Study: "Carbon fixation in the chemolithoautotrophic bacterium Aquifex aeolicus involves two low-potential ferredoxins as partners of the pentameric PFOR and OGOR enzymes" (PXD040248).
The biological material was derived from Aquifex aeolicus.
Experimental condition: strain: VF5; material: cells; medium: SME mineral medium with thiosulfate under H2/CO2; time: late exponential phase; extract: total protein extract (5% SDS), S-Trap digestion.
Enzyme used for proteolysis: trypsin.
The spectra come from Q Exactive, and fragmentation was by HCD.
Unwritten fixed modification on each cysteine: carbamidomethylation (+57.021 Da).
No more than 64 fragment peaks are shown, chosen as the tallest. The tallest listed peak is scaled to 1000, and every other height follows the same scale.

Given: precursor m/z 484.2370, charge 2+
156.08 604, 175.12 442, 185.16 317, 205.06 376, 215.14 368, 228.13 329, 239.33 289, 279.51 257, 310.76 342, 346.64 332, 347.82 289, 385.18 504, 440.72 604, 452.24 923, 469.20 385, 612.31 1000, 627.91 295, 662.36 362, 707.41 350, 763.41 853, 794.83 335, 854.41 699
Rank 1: GM(+15.99)TFRPDK 90%
Chemical formula: C41H66N12O13S
Theoretical neutral mass: 966.4593 Da
Precursor mass error: +0.2 ppm
Intensity explained: 25%
Backbone bonds with an ion: 2 of 7
Taxon: Aquifex aeolicus
Neutral mass: 966.459 Da
Residues the ladder does not order: G1-M2, F4-K8
Assigned peaks:
b2 205.06
p-CH4SO^2+ 452.24
y5 662.36
y6 763.41